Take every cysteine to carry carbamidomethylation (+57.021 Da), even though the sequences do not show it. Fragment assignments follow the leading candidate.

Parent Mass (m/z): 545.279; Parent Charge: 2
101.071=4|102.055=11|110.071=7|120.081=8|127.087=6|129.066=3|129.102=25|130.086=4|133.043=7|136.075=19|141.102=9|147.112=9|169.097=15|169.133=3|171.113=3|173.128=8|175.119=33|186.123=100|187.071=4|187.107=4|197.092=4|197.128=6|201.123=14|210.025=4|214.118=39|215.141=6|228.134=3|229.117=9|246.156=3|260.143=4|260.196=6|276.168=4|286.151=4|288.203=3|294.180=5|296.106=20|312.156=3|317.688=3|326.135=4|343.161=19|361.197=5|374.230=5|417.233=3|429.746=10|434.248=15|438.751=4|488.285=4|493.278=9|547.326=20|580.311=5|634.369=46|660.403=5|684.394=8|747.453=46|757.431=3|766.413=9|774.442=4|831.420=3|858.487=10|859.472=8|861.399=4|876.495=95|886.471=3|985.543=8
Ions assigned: y1 (175.119), y2 (246.156), y6 (660.403), y7 (774.442), b2 (187.071), y8-NH3 (886.471), imm(E) (102.055)
Potential peptides: {"ADENLLTSAR": 0.90}
Modified residues: none | Chemical formula: C44H76N14O18 | Theoretical neutral mass: 1088.5462 Da | Cleavages seen: 5 of 9 | Observed mass: 1088.543 Da | Order not fixed by the main ion series: A1-D2, L5-S8

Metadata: The sample comes from Dreissena rostriformis bugensis. Conditions of this sample: material: digestive gland. Digest: trypsin. Instrument used: Q Exactive HF-X.